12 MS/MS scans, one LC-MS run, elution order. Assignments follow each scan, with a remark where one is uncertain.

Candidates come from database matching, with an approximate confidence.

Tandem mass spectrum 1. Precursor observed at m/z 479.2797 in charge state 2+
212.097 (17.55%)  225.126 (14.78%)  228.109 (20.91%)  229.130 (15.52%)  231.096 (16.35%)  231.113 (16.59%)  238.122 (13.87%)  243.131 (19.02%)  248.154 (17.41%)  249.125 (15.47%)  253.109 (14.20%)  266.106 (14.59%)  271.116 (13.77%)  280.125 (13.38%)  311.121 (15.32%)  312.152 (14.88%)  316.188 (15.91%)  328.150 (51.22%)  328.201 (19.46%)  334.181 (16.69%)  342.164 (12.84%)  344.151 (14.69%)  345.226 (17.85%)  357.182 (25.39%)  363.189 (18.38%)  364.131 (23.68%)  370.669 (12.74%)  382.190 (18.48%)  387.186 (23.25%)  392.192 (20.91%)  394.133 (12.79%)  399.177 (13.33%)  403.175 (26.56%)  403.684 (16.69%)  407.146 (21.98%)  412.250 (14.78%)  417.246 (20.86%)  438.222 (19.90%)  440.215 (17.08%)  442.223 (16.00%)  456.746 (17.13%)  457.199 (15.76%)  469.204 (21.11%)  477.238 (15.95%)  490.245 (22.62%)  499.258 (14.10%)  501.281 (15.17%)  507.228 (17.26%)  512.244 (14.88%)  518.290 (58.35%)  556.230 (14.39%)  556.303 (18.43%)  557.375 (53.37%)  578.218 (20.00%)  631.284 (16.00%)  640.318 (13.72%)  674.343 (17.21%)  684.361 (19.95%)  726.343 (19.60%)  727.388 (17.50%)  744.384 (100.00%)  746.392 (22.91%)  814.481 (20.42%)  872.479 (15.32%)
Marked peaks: no ion series assigned
Match: unassigned

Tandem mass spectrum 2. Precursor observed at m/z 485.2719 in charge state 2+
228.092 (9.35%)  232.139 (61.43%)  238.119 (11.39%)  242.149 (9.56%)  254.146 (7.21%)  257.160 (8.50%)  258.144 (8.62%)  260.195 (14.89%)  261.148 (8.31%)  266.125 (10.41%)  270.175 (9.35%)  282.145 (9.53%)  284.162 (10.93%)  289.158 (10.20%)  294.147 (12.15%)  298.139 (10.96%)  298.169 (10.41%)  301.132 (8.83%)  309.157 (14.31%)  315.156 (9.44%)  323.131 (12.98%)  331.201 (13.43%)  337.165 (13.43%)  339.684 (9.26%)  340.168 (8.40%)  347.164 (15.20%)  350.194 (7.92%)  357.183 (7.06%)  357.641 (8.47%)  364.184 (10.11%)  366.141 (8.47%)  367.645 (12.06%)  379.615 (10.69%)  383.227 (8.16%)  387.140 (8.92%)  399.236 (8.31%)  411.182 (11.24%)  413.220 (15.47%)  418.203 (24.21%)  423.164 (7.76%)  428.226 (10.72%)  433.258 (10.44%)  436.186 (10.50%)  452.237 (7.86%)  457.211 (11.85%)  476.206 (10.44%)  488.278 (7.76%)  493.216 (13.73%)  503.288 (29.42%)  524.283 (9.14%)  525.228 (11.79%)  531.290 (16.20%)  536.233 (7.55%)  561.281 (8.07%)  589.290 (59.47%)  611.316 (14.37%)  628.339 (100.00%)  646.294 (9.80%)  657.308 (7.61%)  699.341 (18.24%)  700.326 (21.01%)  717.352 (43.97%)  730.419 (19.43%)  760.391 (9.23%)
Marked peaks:
289.158  y2 +NR
418.203  y3 +E
531.290  y4 +I
628.339  y5 +P
611.316  y5-17
Match: LIDPIENR (prob. 0.65)

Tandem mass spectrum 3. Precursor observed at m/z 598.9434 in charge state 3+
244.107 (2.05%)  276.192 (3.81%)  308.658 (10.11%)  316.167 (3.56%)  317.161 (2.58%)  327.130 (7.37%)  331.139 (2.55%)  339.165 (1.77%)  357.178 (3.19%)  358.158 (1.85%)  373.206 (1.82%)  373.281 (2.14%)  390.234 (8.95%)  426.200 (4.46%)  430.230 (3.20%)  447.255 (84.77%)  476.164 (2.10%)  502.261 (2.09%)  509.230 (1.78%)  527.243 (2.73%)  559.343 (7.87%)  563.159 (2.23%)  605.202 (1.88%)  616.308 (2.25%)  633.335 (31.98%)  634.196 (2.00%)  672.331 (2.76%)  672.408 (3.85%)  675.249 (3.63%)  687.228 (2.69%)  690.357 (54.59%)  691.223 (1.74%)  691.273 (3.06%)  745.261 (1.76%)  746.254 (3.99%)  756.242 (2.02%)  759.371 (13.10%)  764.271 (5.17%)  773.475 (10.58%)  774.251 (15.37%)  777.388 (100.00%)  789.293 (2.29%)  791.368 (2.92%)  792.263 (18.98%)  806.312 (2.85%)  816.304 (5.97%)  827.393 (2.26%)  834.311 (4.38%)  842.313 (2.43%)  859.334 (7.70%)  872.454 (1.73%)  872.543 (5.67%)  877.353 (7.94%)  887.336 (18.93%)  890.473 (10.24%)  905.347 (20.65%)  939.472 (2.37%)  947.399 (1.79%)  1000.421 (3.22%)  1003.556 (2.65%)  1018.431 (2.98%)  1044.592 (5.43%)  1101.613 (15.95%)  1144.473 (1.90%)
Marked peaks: no ion series assigned
Match: unknown

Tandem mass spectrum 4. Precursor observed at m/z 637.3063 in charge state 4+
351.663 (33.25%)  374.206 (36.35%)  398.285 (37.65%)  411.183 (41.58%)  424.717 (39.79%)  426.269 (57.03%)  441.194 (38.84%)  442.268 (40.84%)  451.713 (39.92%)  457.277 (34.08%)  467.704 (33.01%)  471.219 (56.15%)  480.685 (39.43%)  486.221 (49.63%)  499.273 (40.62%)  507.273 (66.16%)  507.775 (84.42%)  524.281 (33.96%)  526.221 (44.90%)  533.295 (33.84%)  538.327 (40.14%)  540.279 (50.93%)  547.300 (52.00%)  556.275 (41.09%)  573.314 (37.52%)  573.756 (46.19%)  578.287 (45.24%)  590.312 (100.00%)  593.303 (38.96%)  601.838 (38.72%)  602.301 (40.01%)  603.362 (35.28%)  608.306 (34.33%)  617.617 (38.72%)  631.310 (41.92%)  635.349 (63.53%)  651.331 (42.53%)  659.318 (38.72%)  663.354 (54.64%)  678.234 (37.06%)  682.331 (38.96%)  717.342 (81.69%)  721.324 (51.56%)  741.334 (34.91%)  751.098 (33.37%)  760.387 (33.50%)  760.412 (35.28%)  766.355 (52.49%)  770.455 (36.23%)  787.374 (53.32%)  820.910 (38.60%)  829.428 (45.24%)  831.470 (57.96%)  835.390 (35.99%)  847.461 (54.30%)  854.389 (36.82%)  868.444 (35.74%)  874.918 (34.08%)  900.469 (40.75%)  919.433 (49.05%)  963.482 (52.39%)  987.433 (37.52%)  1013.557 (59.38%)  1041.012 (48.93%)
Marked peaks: no ion series assigned
Match: unknown

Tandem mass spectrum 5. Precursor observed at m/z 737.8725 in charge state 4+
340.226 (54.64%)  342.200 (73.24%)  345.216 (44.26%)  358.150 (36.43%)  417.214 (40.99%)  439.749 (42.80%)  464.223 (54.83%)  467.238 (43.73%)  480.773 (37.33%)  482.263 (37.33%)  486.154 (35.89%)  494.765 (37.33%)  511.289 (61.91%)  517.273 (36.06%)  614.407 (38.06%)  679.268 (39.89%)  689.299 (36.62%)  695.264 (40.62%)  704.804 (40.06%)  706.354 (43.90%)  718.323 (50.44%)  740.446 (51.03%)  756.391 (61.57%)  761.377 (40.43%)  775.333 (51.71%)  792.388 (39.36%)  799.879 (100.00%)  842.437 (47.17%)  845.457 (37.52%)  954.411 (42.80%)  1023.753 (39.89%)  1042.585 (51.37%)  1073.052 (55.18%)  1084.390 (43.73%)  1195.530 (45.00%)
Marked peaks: no ion series assigned
Match: unknown

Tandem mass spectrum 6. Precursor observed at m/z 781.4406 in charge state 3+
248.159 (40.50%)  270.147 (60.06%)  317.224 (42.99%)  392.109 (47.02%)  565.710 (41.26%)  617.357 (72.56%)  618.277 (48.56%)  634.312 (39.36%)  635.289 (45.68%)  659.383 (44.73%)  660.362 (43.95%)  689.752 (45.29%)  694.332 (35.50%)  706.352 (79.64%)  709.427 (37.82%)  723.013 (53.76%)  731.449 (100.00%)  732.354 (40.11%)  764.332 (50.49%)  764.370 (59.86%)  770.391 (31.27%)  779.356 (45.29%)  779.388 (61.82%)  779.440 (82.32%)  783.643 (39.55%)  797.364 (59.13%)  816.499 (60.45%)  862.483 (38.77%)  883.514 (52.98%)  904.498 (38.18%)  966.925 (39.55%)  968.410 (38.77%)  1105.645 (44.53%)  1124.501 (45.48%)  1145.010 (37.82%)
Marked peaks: no ion series assigned
Match: no peptide assigned

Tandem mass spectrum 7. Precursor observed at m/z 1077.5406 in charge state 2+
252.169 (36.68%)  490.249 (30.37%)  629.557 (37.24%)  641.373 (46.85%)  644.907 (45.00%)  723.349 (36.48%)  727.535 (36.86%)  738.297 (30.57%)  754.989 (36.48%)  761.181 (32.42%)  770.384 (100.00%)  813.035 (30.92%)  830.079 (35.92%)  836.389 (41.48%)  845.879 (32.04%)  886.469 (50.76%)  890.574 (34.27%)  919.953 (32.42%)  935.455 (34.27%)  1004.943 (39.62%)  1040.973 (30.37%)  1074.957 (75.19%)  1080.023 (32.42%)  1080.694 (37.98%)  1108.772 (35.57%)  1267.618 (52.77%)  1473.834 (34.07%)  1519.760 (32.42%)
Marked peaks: no ion series assigned
Match: unknown

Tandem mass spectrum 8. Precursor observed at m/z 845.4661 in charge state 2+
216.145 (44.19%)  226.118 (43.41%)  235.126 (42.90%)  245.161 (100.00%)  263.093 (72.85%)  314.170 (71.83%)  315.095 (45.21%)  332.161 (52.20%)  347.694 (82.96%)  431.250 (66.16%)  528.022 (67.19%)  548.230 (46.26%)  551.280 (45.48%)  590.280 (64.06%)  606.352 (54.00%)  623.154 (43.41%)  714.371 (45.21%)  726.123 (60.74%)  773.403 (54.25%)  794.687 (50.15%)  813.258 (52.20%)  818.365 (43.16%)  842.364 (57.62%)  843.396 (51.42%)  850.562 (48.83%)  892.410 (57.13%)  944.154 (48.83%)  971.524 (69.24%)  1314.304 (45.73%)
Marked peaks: no ion series assigned
Match: no reliable match

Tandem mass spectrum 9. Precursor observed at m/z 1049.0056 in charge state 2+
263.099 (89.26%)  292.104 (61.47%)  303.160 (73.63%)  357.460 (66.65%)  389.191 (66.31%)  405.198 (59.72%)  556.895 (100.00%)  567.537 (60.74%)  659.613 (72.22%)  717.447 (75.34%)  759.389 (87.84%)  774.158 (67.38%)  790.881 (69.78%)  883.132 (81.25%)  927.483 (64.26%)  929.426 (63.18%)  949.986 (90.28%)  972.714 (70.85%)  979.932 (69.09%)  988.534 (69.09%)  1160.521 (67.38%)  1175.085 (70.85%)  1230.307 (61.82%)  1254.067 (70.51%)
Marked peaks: no ion series assigned
Match: not identified

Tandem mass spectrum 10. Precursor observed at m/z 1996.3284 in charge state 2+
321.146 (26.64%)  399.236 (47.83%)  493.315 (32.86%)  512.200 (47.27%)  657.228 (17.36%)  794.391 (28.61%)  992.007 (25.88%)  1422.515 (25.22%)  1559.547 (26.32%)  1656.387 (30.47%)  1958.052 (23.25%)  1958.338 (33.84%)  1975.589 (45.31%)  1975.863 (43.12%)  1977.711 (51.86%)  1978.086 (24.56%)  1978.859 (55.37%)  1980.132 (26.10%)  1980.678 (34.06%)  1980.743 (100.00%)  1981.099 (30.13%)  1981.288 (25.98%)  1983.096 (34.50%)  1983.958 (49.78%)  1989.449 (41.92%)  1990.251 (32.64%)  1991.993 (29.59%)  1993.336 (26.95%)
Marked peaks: no ion series assigned
Match: no peptide assigned

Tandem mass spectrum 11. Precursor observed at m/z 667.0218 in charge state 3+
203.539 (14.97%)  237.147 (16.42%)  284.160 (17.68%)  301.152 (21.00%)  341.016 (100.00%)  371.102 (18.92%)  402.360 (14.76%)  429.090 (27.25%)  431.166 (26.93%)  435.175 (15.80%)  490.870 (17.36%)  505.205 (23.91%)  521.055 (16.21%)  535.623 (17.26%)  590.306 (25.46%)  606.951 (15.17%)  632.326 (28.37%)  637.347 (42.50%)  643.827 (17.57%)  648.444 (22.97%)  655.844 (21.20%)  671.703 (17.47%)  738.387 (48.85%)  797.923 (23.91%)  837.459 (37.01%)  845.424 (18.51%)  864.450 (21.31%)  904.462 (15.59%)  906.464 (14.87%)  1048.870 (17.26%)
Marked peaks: no ion series assigned
Match: no peptide assigned

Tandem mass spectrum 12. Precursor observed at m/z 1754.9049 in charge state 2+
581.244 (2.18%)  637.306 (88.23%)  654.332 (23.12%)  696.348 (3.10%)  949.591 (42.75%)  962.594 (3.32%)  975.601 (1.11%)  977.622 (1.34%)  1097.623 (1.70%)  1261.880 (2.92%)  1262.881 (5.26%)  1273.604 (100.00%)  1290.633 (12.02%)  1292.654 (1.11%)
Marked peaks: no ion series assigned
Match: no confident match

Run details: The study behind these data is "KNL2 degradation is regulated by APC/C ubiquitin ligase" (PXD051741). The analysed material came from Arabidopsis thaliana. The sample: extract: IgG bead affinity purification, in-gel tryptic digest. Digestion enzyme: trypsin. The experiment used maXis as its mass spectrometer.